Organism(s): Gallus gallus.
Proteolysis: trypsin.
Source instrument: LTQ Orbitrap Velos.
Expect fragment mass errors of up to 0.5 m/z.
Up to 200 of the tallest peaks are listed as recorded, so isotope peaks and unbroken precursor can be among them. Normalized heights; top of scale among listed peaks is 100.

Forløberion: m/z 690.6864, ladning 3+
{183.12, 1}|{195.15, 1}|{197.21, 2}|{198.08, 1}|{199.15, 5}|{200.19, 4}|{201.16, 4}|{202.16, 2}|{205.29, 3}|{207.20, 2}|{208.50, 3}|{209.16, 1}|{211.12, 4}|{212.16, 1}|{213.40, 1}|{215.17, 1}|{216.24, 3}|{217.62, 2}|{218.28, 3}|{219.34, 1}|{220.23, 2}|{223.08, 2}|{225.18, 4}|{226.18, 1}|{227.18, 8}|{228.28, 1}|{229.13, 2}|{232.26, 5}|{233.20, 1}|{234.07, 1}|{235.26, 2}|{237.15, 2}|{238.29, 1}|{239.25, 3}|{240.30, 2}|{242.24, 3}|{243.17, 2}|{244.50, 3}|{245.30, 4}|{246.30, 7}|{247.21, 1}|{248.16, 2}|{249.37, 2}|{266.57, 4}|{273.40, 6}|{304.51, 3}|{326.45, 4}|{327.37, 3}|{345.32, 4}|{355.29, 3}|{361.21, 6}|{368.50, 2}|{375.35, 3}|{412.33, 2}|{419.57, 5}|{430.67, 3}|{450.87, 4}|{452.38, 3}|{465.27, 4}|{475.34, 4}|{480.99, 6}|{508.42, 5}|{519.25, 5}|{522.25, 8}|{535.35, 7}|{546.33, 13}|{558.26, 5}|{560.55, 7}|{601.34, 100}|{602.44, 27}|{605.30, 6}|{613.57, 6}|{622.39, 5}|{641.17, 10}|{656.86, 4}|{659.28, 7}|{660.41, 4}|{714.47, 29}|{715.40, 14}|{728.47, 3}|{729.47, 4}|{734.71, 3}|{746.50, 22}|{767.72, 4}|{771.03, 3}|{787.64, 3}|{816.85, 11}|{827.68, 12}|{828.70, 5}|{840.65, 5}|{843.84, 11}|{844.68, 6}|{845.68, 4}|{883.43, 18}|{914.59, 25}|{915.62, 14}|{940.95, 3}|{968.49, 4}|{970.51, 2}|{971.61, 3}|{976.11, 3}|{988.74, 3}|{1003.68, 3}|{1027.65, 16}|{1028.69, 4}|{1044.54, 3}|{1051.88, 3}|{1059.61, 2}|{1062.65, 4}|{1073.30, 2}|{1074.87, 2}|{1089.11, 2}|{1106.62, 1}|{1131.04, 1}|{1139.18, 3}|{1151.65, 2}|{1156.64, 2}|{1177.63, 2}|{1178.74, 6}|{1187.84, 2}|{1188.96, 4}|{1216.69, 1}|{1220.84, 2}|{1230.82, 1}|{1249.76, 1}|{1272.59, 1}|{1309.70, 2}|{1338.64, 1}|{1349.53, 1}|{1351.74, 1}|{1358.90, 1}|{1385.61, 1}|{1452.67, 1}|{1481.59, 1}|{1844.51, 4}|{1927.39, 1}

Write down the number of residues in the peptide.
Peptide length = 17 residues.

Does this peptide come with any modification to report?
Yes, record cyclisation to pyroglutamate on the N-terminus and carbamidomethylation on C8.

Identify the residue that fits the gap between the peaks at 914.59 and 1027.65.
Here the gap is 113.06, a match for leucine or isoleucine (L/I) with its residue mass of 113.08.

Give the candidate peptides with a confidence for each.
[Gln->pyro-Glu]-QYRDLSHC[Carbamidomethyl]LSLLPISER
Match probability: 0.99

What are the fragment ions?
| m/z | ion |
|---|---|
| 601.34 | y5 |
| 714.47 | y6 |
| 602.44 | y5 iso1 |
| 914.59 | y8 |
| 746.50 | b6 |
| 883.43 | b7 |
| 1027.65 | y9 |
| 715.40 | y6 iso1 |
| 915.62 | y8 iso1 |
| 546.33 | b4 |
| 827.68 | y7 |
| 522.25 | b8(2+) |
| 659.28 | b5 |
| 622.39 | b10(2+) |
| 840.65 | b14(2+) |
| 828.70 | y7 iso1 |
| 1028.69 | y9 iso1 |
| 660.41 | b5 iso1 |
| 728.47 | b6-18 |
| 216.24 | b3(2+) |
| 1156.64 | b9 |
| 1187.84 | y10 |

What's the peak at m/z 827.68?
Ion y7 is the peak at m/z 827.68: the last 7 residues (LLPISER), charge 1+.